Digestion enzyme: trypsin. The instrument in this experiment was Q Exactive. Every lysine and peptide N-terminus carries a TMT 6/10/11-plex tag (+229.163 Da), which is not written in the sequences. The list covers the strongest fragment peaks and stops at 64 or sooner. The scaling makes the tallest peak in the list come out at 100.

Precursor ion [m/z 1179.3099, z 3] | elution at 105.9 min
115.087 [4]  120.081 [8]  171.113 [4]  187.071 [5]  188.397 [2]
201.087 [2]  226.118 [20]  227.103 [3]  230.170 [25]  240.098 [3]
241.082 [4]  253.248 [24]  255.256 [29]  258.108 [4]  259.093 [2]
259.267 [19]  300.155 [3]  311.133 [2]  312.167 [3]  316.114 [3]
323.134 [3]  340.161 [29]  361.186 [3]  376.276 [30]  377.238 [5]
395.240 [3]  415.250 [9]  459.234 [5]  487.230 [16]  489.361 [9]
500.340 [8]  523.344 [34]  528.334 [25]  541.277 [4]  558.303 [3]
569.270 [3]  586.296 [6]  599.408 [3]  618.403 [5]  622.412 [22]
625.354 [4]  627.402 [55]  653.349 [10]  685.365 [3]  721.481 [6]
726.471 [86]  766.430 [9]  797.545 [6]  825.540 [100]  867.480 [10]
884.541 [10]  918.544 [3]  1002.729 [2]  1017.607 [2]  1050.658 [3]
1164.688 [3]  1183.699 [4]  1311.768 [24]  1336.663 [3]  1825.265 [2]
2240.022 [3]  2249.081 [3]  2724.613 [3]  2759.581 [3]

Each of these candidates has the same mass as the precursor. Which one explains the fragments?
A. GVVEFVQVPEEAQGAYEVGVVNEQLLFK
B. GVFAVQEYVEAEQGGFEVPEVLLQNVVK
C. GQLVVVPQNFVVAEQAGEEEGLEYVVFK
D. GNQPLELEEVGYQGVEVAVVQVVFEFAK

It's C: GQLVVVPQNFVVAEQAGEEEGLEYVVFK. Count of matched b and y ions: 2 for A, 1 for B, 14 for C and 1 for D.

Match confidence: 99%
Assignments:
120.081 → immonium F
171.113 → internal VA
187.071 → internal GE
201.087 → internal AE
226.118 → internal PQ
230.170 → cleaved tag
240.098 → internal EQ-H2O
241.082 → internal EE-H2O
258.108 → internal EQ
259.093 → internal EE
300.155 → internal VAE
316.114 → internal GEE
340.161 → internal PQN
361.186 → internal NFV
376.276 → y1
415.250 → b2
487.230 → internal PQNF
500.340 → a3
523.344 → y2
528.334 → b3
586.296 → internal PQNFV
599.408 → a4
622.412 → y3
627.402 → b4
685.365 → internal PQNFVV
721.481 → y4
726.471 → b5
797.545 → a6
825.540 → b6
884.541 → y5
1050.658 → b8
1164.688 → b9
1183.699 → y8
1311.768 → b10